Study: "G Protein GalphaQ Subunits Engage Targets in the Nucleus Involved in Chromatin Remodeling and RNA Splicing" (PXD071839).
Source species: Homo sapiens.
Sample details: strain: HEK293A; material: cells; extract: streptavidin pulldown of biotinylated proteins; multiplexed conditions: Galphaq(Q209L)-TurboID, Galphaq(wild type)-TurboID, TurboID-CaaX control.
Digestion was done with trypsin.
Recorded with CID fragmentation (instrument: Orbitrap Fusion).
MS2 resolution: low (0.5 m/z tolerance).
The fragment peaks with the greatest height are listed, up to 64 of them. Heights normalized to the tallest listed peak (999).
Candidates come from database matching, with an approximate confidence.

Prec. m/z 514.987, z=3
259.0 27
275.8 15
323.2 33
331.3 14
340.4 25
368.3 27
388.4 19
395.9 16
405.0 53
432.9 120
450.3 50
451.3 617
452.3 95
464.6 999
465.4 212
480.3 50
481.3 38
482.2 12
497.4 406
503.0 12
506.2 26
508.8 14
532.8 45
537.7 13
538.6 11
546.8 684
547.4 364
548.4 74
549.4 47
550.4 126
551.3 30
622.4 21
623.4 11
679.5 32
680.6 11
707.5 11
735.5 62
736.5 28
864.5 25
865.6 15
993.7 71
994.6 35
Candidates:
  [TMTpro]-IGFIEEVK[TMTpro]	99%
Mods: a TMTpro tag on the N-terminus and a TMTpro tag on K8 | Elemental formula: C60[13C]14H121N11[15N]4O19 | From protein: Serpin B12 (SERPINB12, Q96P63) | Position in protein: 232-239 | Observed mass: 1541.939 Da | Residues the ladder does not order: I1-F3
Matched peaks:
546.8 → b7²⁺
451.3 → y1
497.4 → b6²⁺
550.4 → y2
432.9 → b5²⁺
452.3 → y1 isotope
993.7 → b6
735.5 → b4
405.0 → y4²⁺
994.6 → b6 isotope
679.5 → y3
551.3 → y2 isotope
736.5 → b4 isotope
368.3 → b4²⁺
864.5 → b5
340.4 → y3²⁺
622.4 → b3
865.6 → b5 isotope
680.6 → y3 isotope
623.4 → b3 isotope